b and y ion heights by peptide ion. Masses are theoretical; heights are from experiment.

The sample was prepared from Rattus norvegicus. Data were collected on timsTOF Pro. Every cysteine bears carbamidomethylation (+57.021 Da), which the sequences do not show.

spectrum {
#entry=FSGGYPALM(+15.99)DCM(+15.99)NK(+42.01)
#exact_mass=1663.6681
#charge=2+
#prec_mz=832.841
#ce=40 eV
1. (303.166,54) y2
2. (349.151,100) b4
3. (450.202,47) y3
4. (512.214,68) b5
5. (610.232,58) y4
6. (680.304,11) b7
7. (725.259,70) y5
8. (793.388,99) b8
9. (872.295,78) y6
10. (940.423,44) b9
11. (985.379,49) y7
12. (1055.450,68) b10
13. (1056.416,59) y8
14. (1153.469,26) y9
15. (1215.481,49) b11
16. (1476.559,30) b13
}

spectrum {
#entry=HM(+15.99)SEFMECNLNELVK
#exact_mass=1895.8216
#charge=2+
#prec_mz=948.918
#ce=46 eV
1. (246.181,53) y2
2. (285.102,62) b2
3. (488.308,77) y4
4. (648.245,71) b5
5. (779.285,24) b6
6. (908.328,100) b7
7. (1118.551,51) y9
8. (1538.571,19) b12
9. (1612.734,67) y13
}

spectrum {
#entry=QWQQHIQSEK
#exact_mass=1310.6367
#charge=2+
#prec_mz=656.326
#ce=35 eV
1. (276.155,55) y2
2. (363.187,18) y3
3. (491.246,53) y4
4. (604.330,44) y5
5. (708.321,18) b5
6. (741.389,45) y6
7. (821.405,41) b6
8. (869.448,41) y7
9. (997.506,100) y8
}

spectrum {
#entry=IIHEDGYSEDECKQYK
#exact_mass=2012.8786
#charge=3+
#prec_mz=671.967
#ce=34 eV
1. (310.176,88) y2
2. (364.234,46) b3
3. (428.205,67) y6²⁺
4. (485.719,69) y7²⁺
5. (550.240,60) y8²⁺
6. (566.330,40) y4
7. (593.756,73) y9²⁺
8. (608.304,26) b5
9. (644.770,80) b11²⁺
10. (665.325,58) b6
11. (703.798,73) y11²⁺
12. (726.360,64) y5
13. (761.312,100) y12²⁺
14. (825.833,69) y13²⁺
15. (828.389,58) b7
16. (852.862,88) b14²⁺
17. (855.403,38) y6
18. (894.362,12) y14²⁺
19. (915.421,55) b8
20. (950.905,55) y15²⁺
21. (970.430,67) y7
22. (1099.472,58) y8
23. (1288.533,40) b11
24. (1349.568,44) y10
}

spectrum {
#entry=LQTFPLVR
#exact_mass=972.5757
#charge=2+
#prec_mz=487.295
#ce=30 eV
1. (343.198,31) b3
2. (484.324,68) y4
3. (631.393,46) y5
4. (732.440,100) y6
5. (860.499,34) y7
}

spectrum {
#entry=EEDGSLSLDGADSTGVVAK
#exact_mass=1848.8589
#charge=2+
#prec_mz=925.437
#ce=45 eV
1. (317.218,43) y3
2. (473.308,70) y5
3. (518.173,70) b5
4. (574.356,73) y6
5. (631.257,40) b6
6. (661.388,100) y7
7. (718.289,11) b7
8. (776.415,33) y8
9. (831.373,63) b8
10. (847.452,46) y9
11. (904.473,50) y10
12. (946.400,8) b9
13. (1003.421,57) b10
14. (1019.500,91) y11
15. (1074.459,9) b11
16. (1132.584,27) y12
17. (1219.616,29) y13
18. (1332.701,41) y14
}

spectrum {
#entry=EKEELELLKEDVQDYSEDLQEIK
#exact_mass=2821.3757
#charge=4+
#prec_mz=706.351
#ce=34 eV
1. (389.239,45) y3
2. (481.245,18) y8²⁺
3. (517.298,28) y4
4. (620.291,34) y10²⁺
5. (621.335,26) b10²⁺
6. (629.314,21) b5
7. (630.382,23) y5
8. (728.383,25) b12²⁺
9. (745.409,33) y6
10. (758.357,27) b6
11. (792.412,26) b13²⁺
12. (849.925,100) b14²⁺
13. (871.441,23) b7
14. (874.452,15) y7
15. (931.457,34) b15²⁺
16. (961.484,25) y8
17. (976.478,29) y16²⁺
18. (1097.008,30) b18²⁺
19. (1124.547,11) y9
20. (1239.574,26) y10
}

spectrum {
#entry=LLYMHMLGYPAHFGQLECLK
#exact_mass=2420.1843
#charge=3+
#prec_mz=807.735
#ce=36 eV
1. (227.175,58) b2
2. (390.239,53) b3
3. (497.755,50) y8²⁺
4. (561.777,6) b9²⁺
5. (566.284,48) y9²⁺
6. (650.329,32) y11²⁺
7. (658.338,16) b5
8. (714.352,47) b12²⁺
9. (760.372,30) y13²⁺
10. (787.886,44) b13²⁺
11. (789.379,40) b6
12. (816.397,45) b14²⁺
13. (847.434,25) y7
14. (880.426,23) b15²⁺
15. (882.434,100) y15²⁺
16. (902.463,28) b7
17. (950.964,32) y16²⁺
18. (994.503,25) y8
19. (1016.484,33) y17²⁺
20. (1098.015,11) y18²⁺
21. (1122.547,28) b9
22. (1131.562,27) y9
23. (1290.637,6) b11
}

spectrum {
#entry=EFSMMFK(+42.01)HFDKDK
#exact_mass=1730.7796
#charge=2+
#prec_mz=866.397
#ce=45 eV
1. (262.140,64) y2
2. (277.118,16) b2
3. (364.150,100) b3
4. (390.235,64) y3
5. (495.191,53) b4
6. (505.262,58) y4
7. (626.231,44) b5
8. (652.330,31) y5
9. (773.300,44) b6
10. (789.389,94) y6
11. (943.405,28) b7
12. (959.495,41) y7
13. (1080.464,29) b8
14. (1106.563,34) y8
15. (1227.533,29) b9
16. (1237.603,58) y9
17. (1342.559,6) b10
18. (1368.644,30) y10
19. (1455.676,14) y11
20. (1585.681,33) b12
}

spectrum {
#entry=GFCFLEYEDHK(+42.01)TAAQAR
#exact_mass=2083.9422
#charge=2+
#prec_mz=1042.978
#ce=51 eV
1. (365.128,63) b3
2. (374.215,63) y3
3. (445.252,63) y4
4. (512.196,45) b4
5. (516.289,100) y5
6. (617.337,76) y6
7. (625.280,59) b5
8. (754.323,51) b6
9. (787.442,35) y7
10. (917.386,22) b7
11. (924.501,81) y8
12. (1039.528,52) y9
13. (1168.571,55) y10
14. (1331.634,35) y11
15. (1460.676,47) y12
16. (1468.620,14) b11
}

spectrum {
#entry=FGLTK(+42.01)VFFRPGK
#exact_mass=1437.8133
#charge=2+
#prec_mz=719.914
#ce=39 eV
1. (205.097,44) b2
2. (301.187,38) y3
3. (419.229,30) b4
4. (457.288,92) y4
5. (589.334,40) b5
6. (604.357,65) y5
7. (688.403,58) b6
8. (751.425,78) y6
9. (835.471,16) b7
10. (850.493,100) y7
11. (982.540,12) b8
12. (1020.599,40) y8
13. (1121.647,39) y9
14. (1138.641,34) b9
15. (1234.731,42) y10
}